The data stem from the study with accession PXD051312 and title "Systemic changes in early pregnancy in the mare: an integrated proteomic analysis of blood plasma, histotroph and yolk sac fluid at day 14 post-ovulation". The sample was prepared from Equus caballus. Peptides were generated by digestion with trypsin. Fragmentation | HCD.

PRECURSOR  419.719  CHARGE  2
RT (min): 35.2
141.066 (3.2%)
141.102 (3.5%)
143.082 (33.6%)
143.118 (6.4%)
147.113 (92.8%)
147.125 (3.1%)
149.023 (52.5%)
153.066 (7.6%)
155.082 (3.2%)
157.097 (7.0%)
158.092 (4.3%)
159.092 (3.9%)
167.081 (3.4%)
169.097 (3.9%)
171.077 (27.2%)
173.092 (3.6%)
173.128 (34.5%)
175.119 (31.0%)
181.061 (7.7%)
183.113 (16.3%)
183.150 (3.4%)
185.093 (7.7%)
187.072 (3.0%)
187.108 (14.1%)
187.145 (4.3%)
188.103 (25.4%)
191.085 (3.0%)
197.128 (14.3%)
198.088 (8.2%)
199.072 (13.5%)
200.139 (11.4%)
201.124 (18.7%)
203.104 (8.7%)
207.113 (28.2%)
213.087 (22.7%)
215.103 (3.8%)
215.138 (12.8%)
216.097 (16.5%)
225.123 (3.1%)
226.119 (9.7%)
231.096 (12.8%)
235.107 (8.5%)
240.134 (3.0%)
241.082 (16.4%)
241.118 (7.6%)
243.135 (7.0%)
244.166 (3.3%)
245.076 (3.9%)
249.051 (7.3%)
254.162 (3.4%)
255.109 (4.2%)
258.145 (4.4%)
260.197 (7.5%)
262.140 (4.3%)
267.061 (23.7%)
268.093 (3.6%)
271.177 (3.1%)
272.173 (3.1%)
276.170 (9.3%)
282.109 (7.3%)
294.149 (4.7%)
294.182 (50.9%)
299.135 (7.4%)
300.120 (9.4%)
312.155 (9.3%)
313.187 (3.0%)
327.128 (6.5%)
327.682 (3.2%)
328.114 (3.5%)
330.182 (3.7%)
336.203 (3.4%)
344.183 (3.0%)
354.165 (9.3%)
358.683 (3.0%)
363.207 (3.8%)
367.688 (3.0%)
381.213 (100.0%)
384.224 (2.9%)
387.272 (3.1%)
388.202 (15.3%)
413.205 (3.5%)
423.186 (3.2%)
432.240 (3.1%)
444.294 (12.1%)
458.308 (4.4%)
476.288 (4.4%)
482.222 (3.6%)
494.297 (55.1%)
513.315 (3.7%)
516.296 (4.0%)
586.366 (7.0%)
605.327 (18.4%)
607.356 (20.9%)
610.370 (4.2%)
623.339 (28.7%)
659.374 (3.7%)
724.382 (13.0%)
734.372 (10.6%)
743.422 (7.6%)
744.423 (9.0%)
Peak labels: y3 (381.213) | y1 (147.113) | y4 (494.297) | y2 (294.182) | y5 (623.339) | a2 (188.103) | y5-H2O (605.327) | b2 (216.097) | b2-NH3 (199.072) | y6 (724.382) | y2-H2O (276.170) | b2-H2O (198.088) | b3-H2O (327.128) | y4-H2O (476.288) | y3-H2O (363.207) | b3-NH3 (328.114) | internal TEI (344.183)
Putative peptide: NTEISFK (prob. 99%)
Modifications: none
Formula: C37H59N9O13
Measured neutral mass: 837.423 Da